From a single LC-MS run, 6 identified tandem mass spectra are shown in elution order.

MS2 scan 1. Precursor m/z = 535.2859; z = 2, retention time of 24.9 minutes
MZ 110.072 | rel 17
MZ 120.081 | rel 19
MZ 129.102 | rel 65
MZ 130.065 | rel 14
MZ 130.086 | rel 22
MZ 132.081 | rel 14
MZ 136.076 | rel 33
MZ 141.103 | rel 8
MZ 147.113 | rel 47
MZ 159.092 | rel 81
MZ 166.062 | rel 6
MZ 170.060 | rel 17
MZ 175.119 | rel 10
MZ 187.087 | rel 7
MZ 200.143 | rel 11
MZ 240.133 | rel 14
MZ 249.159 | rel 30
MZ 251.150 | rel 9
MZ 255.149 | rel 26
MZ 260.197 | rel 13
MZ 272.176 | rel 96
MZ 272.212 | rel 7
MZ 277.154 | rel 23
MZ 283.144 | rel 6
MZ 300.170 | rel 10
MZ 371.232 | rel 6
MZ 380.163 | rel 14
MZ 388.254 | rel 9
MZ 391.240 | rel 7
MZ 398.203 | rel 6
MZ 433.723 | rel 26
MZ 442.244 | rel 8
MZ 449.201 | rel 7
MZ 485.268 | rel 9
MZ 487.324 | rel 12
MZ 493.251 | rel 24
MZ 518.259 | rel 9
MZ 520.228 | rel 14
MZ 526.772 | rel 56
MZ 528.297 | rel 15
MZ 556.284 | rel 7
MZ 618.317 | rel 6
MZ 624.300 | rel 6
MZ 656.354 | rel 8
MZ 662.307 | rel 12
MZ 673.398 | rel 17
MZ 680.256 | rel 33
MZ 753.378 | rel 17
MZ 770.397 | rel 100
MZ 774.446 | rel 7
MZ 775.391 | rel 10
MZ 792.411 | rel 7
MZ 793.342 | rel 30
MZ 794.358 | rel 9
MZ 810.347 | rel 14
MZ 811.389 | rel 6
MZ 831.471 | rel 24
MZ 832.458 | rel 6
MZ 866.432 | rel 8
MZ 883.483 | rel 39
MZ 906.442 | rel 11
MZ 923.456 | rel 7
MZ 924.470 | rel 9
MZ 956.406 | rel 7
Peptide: WINQHLMK
Chance of being right: 99%
Precursor error: +3.2 ppm | Intensity explained: 54% | Cleavages seen: 7 of 7 | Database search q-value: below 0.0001 | Protein match: Dystonin (Dst, Q91ZU6) | Order taken from the database: none
Peak assignments:
MZ 110.072 | rel 17 | id imm H
MZ 120.081 | rel 19 | id unassigned
MZ 129.102 | rel 65 | id y(1)-H2O
MZ 130.065 | rel 14 | id unassigned
MZ 130.086 | rel 22 | id y(1)-NH3
MZ 132.081 | rel 14 | id unassigned
MZ 136.076 | rel 33 | id unassigned
MZ 141.103 | rel 8 | id unassigned
MZ 147.113 | rel 47 | id y(1)
MZ 159.092 | rel 81 | id imm W
MZ 166.062 | rel 6 | id unassigned
MZ 170.060 | rel 17 | id unassigned
MZ 175.119 | rel 10 | id unassigned
MZ 187.087 | rel 7 | id unassigned
MZ 200.143 | rel 11 | id unassigned
MZ 240.133 | rel 14 | id unassigned
MZ 249.159 | rel 30 | id unassigned
MZ 251.150 | rel 9 | id int. HL
MZ 255.149 | rel 26 | id unassigned
MZ 260.197 | rel 13 | id unassigned
MZ 272.176 | rel 96 | id a(2)
MZ 272.212 | rel 7 | id unassigned
MZ 277.154 | rel 23 | id unassigned
MZ 283.144 | rel 6 | id unassigned
MZ 300.170 | rel 10 | id b(2)
MZ 371.232 | rel 6 | id unassigned
MZ 380.163 | rel 14 | id unassigned
MZ 388.254 | rel 9 | id unassigned
MZ 391.240 | rel 7 | id y(3)
MZ 398.203 | rel 6 | id unassigned
MZ 433.723 | rel 26 | id unassigned
MZ 442.244 | rel 8 | id y(7)^2
MZ 449.201 | rel 7 | id unassigned
MZ 485.268 | rel 9 | id unassigned
MZ 487.324 | rel 12 | id unassigned
MZ 493.251 | rel 24 | id int. INQH
MZ 518.259 | rel 9 | id unassigned
MZ 520.228 | rel 14 | id unassigned
MZ 526.772 | rel 56 | id p-NH3^2
MZ 528.297 | rel 15 | id y(4)
MZ 556.284 | rel 7 | id unassigned
MZ 618.317 | rel 6 | id unassigned
MZ 624.300 | rel 6 | id unassigned
MZ 656.354 | rel 8 | id y(5)
MZ 662.307 | rel 12 | id b(5)-NH3
MZ 673.398 | rel 17 | id unassigned
MZ 680.256 | rel 33 | id unassigned
MZ 753.378 | rel 17 | id y(6)-NH3
MZ 770.397 | rel 100 | id y(6)
MZ 774.446 | rel 7 | id unassigned
MZ 775.391 | rel 10 | id b(6)-NH3
MZ 792.411 | rel 7 | id b(6)
MZ 793.342 | rel 30 | id unassigned
MZ 794.358 | rel 9 | id unassigned
MZ 810.347 | rel 14 | id unassigned
MZ 811.389 | rel 6 | id unassigned
MZ 831.471 | rel 24 | id unassigned
MZ 832.458 | rel 6 | id unassigned
MZ 866.432 | rel 8 | id unassigned
MZ 883.483 | rel 39 | id y(7)
MZ 906.442 | rel 11 | id unassigned
MZ 923.456 | rel 7 | id b(7)
MZ 924.470 | rel 9 | id unassigned
MZ 956.406 | rel 7 | id unassigned

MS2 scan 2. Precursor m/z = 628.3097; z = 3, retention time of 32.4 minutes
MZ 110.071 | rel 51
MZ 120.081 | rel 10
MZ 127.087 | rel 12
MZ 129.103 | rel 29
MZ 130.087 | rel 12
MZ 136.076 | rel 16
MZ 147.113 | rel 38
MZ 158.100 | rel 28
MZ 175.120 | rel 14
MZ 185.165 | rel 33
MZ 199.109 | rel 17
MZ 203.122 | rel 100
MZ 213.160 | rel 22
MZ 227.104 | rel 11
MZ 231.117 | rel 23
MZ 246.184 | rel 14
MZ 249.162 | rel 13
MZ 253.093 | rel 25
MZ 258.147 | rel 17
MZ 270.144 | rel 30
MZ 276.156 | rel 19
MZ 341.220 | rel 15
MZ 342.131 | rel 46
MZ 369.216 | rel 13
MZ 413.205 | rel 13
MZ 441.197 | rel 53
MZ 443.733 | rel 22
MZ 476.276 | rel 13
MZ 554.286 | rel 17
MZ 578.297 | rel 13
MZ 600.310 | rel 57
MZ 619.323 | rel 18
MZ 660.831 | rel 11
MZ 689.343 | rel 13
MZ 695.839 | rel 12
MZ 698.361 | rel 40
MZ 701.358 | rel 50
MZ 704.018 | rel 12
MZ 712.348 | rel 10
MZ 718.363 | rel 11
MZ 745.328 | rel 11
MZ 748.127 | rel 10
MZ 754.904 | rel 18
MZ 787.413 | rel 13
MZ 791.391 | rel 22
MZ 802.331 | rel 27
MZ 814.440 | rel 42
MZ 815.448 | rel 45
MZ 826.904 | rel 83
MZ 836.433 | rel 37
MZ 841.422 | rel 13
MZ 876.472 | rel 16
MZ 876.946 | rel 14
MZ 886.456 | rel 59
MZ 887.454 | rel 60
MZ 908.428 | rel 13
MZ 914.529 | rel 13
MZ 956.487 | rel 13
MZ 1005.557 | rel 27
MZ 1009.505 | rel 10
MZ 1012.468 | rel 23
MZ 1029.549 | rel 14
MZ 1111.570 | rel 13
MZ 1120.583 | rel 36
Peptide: MVAFNNHIDHEVTVEK
Chance of being right: 90%
Precursor error: +1.6 ppm | Intensity explained: 28% | Cleavages seen: 7 of 15 | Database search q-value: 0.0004 | Protein match: Midasin (Mdn1, A2ANY6) | Order taken from the database: M1-V2, F4-N5, N6-I8, D9-V12, T13-V14
Peak assignments:
MZ 110.071 | rel 51 | id imm H
MZ 120.081 | rel 10 | id imm F
MZ 127.087 | rel 12 | id unassigned
MZ 129.103 | rel 29 | id y(1)-H2O
MZ 130.087 | rel 12 | id y(1)-NH3
MZ 136.076 | rel 16 | id unassigned
MZ 147.113 | rel 38 | id y(1)
MZ 158.100 | rel 28 | id unassigned
MZ 175.120 | rel 14 | id unassigned
MZ 185.165 | rel 33 | id unassigned
MZ 199.109 | rel 17 | id unassigned
MZ 203.122 | rel 100 | id a(2)
MZ 213.160 | rel 22 | id unassigned
MZ 227.104 | rel 11 | id unassigned
MZ 231.117 | rel 23 | id b(2)
MZ 246.184 | rel 14 | id unassigned
MZ 249.162 | rel 13 | id unassigned
MZ 253.093 | rel 25 | id unassigned
MZ 258.147 | rel 17 | id y(2)-H2O
MZ 270.144 | rel 30 | id unassigned
MZ 276.156 | rel 19 | id y(2)
MZ 341.220 | rel 15 | id unassigned
MZ 342.131 | rel 46 | id unassigned
MZ 369.216 | rel 13 | id unassigned
MZ 413.205 | rel 13 | id unassigned
MZ 441.197 | rel 53 | id unassigned
MZ 443.733 | rel 22 | id unassigned
MZ 476.276 | rel 13 | id y(4)
MZ 554.286 | rel 17 | id unassigned
MZ 578.297 | rel 13 | id unassigned
MZ 600.310 | rel 57 | id unassigned
MZ 619.323 | rel 18 | id unassigned
MZ 660.831 | rel 11 | id y(11)^2
MZ 689.343 | rel 13 | id unassigned
MZ 695.839 | rel 12 | id unassigned
MZ 698.361 | rel 40 | id unassigned
MZ 701.358 | rel 50 | id unassigned
MZ 704.018 | rel 12 | id unassigned
MZ 712.348 | rel 10 | id unassigned
MZ 718.363 | rel 11 | id unassigned
MZ 745.328 | rel 11 | id unassigned
MZ 748.127 | rel 10 | id unassigned
MZ 754.904 | rel 18 | id unassigned
MZ 787.413 | rel 13 | id unassigned
MZ 791.391 | rel 22 | id y(13)^2
MZ 802.331 | rel 27 | id unassigned
MZ 814.440 | rel 42 | id unassigned
MZ 815.448 | rel 45 | id unassigned
MZ 826.904 | rel 83 | id y(14)^2
MZ 836.433 | rel 37 | id unassigned
MZ 841.422 | rel 13 | id unassigned
MZ 876.472 | rel 16 | id unassigned
MZ 876.946 | rel 14 | id unassigned
MZ 886.456 | rel 59 | id unassigned
MZ 887.454 | rel 60 | id unassigned
MZ 908.428 | rel 13 | id unassigned
MZ 914.529 | rel 13 | id unassigned
MZ 956.487 | rel 13 | id y(8)
MZ 1005.557 | rel 27 | id unassigned
MZ 1009.505 | rel 10 | id unassigned
MZ 1012.468 | rel 23 | id unassigned
MZ 1029.549 | rel 14 | id unassigned
MZ 1111.570 | rel 13 | id unassigned
MZ 1120.583 | rel 36 | id unassigned

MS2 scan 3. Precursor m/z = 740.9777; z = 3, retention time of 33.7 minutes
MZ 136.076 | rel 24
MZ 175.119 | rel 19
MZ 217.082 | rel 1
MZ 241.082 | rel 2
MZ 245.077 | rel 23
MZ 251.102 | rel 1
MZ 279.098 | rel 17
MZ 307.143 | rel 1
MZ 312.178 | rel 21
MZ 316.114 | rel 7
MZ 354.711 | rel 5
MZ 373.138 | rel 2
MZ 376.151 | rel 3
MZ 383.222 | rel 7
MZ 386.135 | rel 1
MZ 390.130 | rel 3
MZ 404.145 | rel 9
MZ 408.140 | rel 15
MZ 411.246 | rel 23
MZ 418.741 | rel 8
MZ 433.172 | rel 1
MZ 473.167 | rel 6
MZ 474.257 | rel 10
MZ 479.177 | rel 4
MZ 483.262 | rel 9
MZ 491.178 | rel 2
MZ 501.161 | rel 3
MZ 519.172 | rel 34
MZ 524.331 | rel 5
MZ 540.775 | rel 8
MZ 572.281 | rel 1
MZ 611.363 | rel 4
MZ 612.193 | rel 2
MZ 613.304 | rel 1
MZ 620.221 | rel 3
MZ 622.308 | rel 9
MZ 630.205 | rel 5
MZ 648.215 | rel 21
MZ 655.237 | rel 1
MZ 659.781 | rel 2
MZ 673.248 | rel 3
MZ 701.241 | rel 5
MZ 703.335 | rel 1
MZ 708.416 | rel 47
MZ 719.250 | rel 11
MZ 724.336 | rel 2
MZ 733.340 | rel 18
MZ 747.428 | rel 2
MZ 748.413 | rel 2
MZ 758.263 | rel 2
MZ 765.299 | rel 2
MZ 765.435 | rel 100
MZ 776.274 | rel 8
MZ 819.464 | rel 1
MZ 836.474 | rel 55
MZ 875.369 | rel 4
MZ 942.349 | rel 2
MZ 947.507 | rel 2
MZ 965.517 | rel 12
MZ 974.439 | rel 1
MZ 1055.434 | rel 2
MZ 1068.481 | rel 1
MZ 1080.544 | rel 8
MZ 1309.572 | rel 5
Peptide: NQEDSEVTPSC[Carbamidomethyl]VGDMADNPR
Chance of being right: 90%
Precursor error: +2.4 ppm | Intensity explained: 4% | Cleavages seen: 5 of 19 | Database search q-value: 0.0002 | Protein match: Septin-9 (Septin9, Q80UG5) | Order taken from the database: N1-T8, P9-C11, G13-M15, A16-P19
Peak assignments:
MZ 136.076 | rel 24 | id unassigned
MZ 175.119 | rel 19 | id y(1)
MZ 217.082 | rel 1 | id unassigned
MZ 241.082 | rel 2 | id unassigned
MZ 245.077 | rel 23 | id unassigned
MZ 251.102 | rel 1 | id unassigned
MZ 279.098 | rel 17 | id unassigned
MZ 307.143 | rel 1 | id unassigned
MZ 312.178 | rel 21 | id unassigned
MZ 316.114 | rel 7 | id unassigned
MZ 354.711 | rel 5 | id unassigned
MZ 373.138 | rel 2 | id unassigned
MZ 376.151 | rel 3 | id unassigned
MZ 383.222 | rel 7 | id unassigned
MZ 386.135 | rel 1 | id unassigned
MZ 390.130 | rel 3 | id unassigned
MZ 404.145 | rel 9 | id unassigned
MZ 408.140 | rel 15 | id unassigned
MZ 411.246 | rel 23 | id unassigned
MZ 418.741 | rel 8 | id unassigned
MZ 433.172 | rel 1 | id unassigned
MZ 473.167 | rel 6 | id unassigned
MZ 474.257 | rel 10 | id unassigned
MZ 479.177 | rel 4 | id unassigned
MZ 483.262 | rel 9 | id unassigned
MZ 491.178 | rel 2 | id unassigned
MZ 501.161 | rel 3 | id unassigned
MZ 519.172 | rel 34 | id unassigned
MZ 524.331 | rel 5 | id unassigned
MZ 540.775 | rel 8 | id unassigned
MZ 572.281 | rel 1 | id y(5)
MZ 611.363 | rel 4 | id unassigned
MZ 612.193 | rel 2 | id unassigned
MZ 613.304 | rel 1 | id unassigned
MZ 620.221 | rel 3 | id unassigned
MZ 622.308 | rel 9 | id unassigned
MZ 630.205 | rel 5 | id unassigned
MZ 648.215 | rel 21 | id unassigned
MZ 655.237 | rel 1 | id unassigned
MZ 659.781 | rel 2 | id y(12)^2
MZ 673.248 | rel 3 | id unassigned
MZ 701.241 | rel 5 | id unassigned
MZ 703.335 | rel 1 | id unassigned
MZ 708.416 | rel 47 | id unassigned
MZ 719.250 | rel 11 | id unassigned
MZ 724.336 | rel 2 | id unassigned
MZ 733.340 | rel 18 | id unassigned
MZ 747.428 | rel 2 | id unassigned
MZ 748.413 | rel 2 | id unassigned
MZ 758.263 | rel 2 | id unassigned
MZ 765.299 | rel 2 | id unassigned
MZ 765.435 | rel 100 | id unassigned
MZ 776.274 | rel 8 | id unassigned
MZ 819.464 | rel 1 | id unassigned
MZ 836.474 | rel 55 | id unassigned
MZ 875.369 | rel 4 | id y(8)
MZ 942.349 | rel 2 | id unassigned
MZ 947.507 | rel 2 | id unassigned
MZ 965.517 | rel 12 | id unassigned
MZ 974.439 | rel 1 | id y(9)
MZ 1055.434 | rel 2 | id unassigned
MZ 1068.481 | rel 1 | id unassigned
MZ 1080.544 | rel 8 | id unassigned
MZ 1309.572 | rel 5 | id unassigned

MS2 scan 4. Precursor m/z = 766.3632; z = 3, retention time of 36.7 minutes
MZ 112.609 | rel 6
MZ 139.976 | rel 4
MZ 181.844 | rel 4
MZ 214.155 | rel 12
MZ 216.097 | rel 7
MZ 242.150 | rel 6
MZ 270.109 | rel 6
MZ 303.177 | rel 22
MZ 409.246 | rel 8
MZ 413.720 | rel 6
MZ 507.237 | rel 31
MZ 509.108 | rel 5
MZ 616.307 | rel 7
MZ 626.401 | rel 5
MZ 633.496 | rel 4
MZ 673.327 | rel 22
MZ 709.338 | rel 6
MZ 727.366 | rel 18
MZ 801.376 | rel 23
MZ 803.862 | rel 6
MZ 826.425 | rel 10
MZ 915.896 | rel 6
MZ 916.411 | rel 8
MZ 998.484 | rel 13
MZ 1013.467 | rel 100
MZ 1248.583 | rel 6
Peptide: QILAADDVGDASQPDGAGPTDQR
Chance of being right: 90%
Precursor error: +4.8 ppm | Intensity explained: 77% | Cleavages seen: 9 of 22 | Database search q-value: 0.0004 | Protein match: Zinc finger and BTB domain-containing protein 7A (Zbtb7a, O88939) | Order taken from the database: Q1-I2, L3-D7, G9-D10, A11-Q13, D15-A17, P19-D21, Q22-R23
Peak assignments:
MZ 112.609 | rel 6 | id unassigned
MZ 139.976 | rel 4 | id unassigned
MZ 181.844 | rel 4 | id unassigned
MZ 214.155 | rel 12 | id a(2)
MZ 216.097 | rel 7 | id int. SQ
MZ 242.150 | rel 6 | id b(2)
MZ 270.109 | rel 6 | id int. PDG
MZ 303.177 | rel 22 | id y(2)
MZ 409.246 | rel 8 | id b(4)-NH3
MZ 413.720 | rel 6 | id unassigned
MZ 507.237 | rel 31 | id y(10)^2
MZ 509.108 | rel 5 | id unassigned
MZ 616.307 | rel 7 | id y(5)
MZ 626.401 | rel 5 | id unassigned
MZ 633.496 | rel 4 | id unassigned
MZ 673.327 | rel 22 | id y(6)
MZ 709.338 | rel 6 | id unassigned
MZ 727.366 | rel 18 | id b(7)
MZ 801.376 | rel 23 | id unassigned
MZ 803.862 | rel 6 | id unassigned
MZ 826.425 | rel 10 | id b(8)
MZ 915.896 | rel 6 | id unassigned
MZ 916.411 | rel 8 | id y(9)
MZ 998.484 | rel 13 | id b(10)
MZ 1013.467 | rel 100 | id y(10)
MZ 1248.583 | rel 6 | id unassigned

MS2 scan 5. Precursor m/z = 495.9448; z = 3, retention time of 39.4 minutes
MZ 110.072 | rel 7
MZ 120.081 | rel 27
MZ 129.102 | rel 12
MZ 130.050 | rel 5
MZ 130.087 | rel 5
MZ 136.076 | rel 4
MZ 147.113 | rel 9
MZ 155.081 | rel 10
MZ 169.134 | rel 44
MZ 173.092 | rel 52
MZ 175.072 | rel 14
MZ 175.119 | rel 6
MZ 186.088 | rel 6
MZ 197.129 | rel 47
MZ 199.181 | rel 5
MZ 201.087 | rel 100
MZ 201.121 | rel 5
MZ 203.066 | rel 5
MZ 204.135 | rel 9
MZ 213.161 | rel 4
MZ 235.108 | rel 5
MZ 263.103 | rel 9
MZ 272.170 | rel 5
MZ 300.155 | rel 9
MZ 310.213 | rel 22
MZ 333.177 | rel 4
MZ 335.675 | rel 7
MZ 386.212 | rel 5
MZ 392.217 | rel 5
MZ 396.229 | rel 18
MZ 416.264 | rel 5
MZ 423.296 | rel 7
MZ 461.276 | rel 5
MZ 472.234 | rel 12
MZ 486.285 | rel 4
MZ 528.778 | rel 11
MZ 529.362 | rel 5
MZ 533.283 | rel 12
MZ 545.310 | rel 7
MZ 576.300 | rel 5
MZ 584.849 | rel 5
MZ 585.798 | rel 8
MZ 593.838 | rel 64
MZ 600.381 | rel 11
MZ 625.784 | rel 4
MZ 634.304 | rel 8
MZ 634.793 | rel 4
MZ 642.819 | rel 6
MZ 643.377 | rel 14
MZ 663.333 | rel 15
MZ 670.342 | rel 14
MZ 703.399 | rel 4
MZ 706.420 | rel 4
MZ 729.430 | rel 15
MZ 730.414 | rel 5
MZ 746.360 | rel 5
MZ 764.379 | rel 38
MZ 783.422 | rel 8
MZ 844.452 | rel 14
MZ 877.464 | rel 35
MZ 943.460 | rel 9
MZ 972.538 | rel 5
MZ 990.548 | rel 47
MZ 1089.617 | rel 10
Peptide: AEVPVLLTSDKEGK
Chance of being right: 99%
Precursor error: +2.7 ppm | Intensity explained: 66% | Cleavages seen: 12 of 13 | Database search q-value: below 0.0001 | Protein match: Microtubule-associated protein (Map4, A0A0G2JFH2) | Order taken from the database: A1-E2
Peak assignments:
MZ 110.072 | rel 7 | id unassigned
MZ 120.081 | rel 27 | id unassigned
MZ 129.102 | rel 12 | id y(1)-H2O
MZ 130.050 | rel 5 | id unassigned
MZ 130.087 | rel 5 | id y(1)-NH3
MZ 136.076 | rel 4 | id unassigned
MZ 147.113 | rel 9 | id y(1)
MZ 155.081 | rel 10 | id unassigned
MZ 169.134 | rel 44 | id int. VP-CO
MZ 173.092 | rel 52 | id a(2)
MZ 175.072 | rel 14 | id unassigned
MZ 175.119 | rel 6 | id unassigned
MZ 186.088 | rel 6 | id unassigned
MZ 197.129 | rel 47 | id int. VP
MZ 199.181 | rel 5 | id unassigned
MZ 201.087 | rel 100 | id b(2)
MZ 201.121 | rel 5 | id unassigned
MZ 203.066 | rel 5 | id unassigned
MZ 204.135 | rel 9 | id y(2)
MZ 213.161 | rel 4 | id int. VL
MZ 235.108 | rel 5 | id unassigned
MZ 263.103 | rel 9 | id unassigned
MZ 272.170 | rel 5 | id unassigned
MZ 300.155 | rel 9 | id b(3)
MZ 310.213 | rel 22 | id int. PVL
MZ 333.177 | rel 4 | id y(3)
MZ 335.675 | rel 7 | id unassigned
MZ 386.212 | rel 5 | id unassigned
MZ 392.217 | rel 5 | id unassigned
MZ 396.229 | rel 18 | id y(11)^3
MZ 416.264 | rel 5 | id unassigned
MZ 423.296 | rel 7 | id int. PVLL
MZ 461.276 | rel 5 | id y(4)
MZ 472.234 | rel 12 | id unassigned
MZ 486.285 | rel 4 | id unassigned
MZ 528.778 | rel 11 | id unassigned
MZ 529.362 | rel 5 | id unassigned
MZ 533.283 | rel 12 | id unassigned
MZ 545.310 | rel 7 | id y(10)^2
MZ 576.300 | rel 5 | id y(5)
MZ 584.849 | rel 5 | id unassigned
MZ 585.798 | rel 8 | id unassigned
MZ 593.838 | rel 64 | id y(11)^2
MZ 600.381 | rel 11 | id unassigned
MZ 625.784 | rel 4 | id unassigned
MZ 634.304 | rel 8 | id unassigned
MZ 634.793 | rel 4 | id unassigned
MZ 642.819 | rel 6 | id unassigned
MZ 643.377 | rel 14 | id y(12)^2
MZ 663.333 | rel 15 | id y(6)
MZ 670.342 | rel 14 | id unassigned
MZ 703.399 | rel 4 | id unassigned
MZ 706.420 | rel 4 | id unassigned
MZ 729.430 | rel 15 | id unassigned
MZ 730.414 | rel 5 | id unassigned
MZ 746.360 | rel 5 | id unassigned
MZ 764.379 | rel 38 | id y(7)
MZ 783.422 | rel 8 | id unassigned
MZ 844.452 | rel 14 | id unassigned
MZ 877.464 | rel 35 | id y(8)
MZ 943.460 | rel 9 | id unassigned
MZ 972.538 | rel 5 | id y(9)-H2O
MZ 990.548 | rel 47 | id y(9)
MZ 1089.617 | rel 10 | id y(10)
Likely co-fragmented peptide: DSNNLC[Carbamidomethyl]LHFNPR, 3+, precursor 496.23. Ions: y(1) at 175.119; b(2) at 203.066; y(2) at 272.170; y(3) at 386.212; y(4) at 533.283; y(5) at 670.342; y(6) at 783.422; y(7) at 943.460

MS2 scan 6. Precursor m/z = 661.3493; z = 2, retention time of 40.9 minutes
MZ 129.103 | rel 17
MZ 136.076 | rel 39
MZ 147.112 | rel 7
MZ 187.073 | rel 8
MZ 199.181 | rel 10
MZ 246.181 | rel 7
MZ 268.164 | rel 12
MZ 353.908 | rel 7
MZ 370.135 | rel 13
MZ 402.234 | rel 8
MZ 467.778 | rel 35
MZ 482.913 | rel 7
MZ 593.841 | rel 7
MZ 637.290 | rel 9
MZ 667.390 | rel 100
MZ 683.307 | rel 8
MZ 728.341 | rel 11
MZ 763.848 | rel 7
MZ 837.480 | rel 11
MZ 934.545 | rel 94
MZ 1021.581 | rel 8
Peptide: GEGGSPGLPGIAGPR
Chance of being right: 90%
Precursor error: +4.1 ppm | Intensity explained: 66% | Cleavages seen: 4 of 14 | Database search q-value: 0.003 | Protein match: Collagen alpha-1(III) chain (Col3a1, P08121) | Order taken from the database: G1-E2, P6-L8, P9-R15
Peak assignments:
MZ 129.103 | rel 17 | id unassigned
MZ 136.076 | rel 39 | id unassigned
MZ 147.112 | rel 7 | id unassigned
MZ 187.073 | rel 8 | id b(2)
MZ 199.181 | rel 10 | id unassigned
MZ 246.181 | rel 7 | id unassigned
MZ 268.164 | rel 12 | id int. PGL
MZ 353.908 | rel 7 | id unassigned
MZ 370.135 | rel 13 | id b(5)-H2O
MZ 402.234 | rel 8 | id unassigned
MZ 467.778 | rel 35 | id y(10)^2
MZ 482.913 | rel 7 | id unassigned
MZ 593.841 | rel 7 | id unassigned
MZ 637.290 | rel 9 | id b(8)-H2O
MZ 667.390 | rel 100 | id y(7)
MZ 683.307 | rel 8 | id unassigned
MZ 728.341 | rel 11 | id unassigned
MZ 763.848 | rel 7 | id unassigned
MZ 837.480 | rel 11 | id unassigned
MZ 934.545 | rel 94 | id y(10)
MZ 1021.581 | rel 8 | id y(11)

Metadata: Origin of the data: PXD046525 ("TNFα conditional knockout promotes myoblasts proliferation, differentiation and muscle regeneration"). Sample origin: Mus musculus. The sample: material: primary myoblasts; genotype: floxed control (Tnf flox); time: 2 days differentiation; extract: nuclear protein fraction. Proteins were proteolysed with trypsin. Spectra were recorded on Orbitrap Exploris 480 using HCD fragmentation.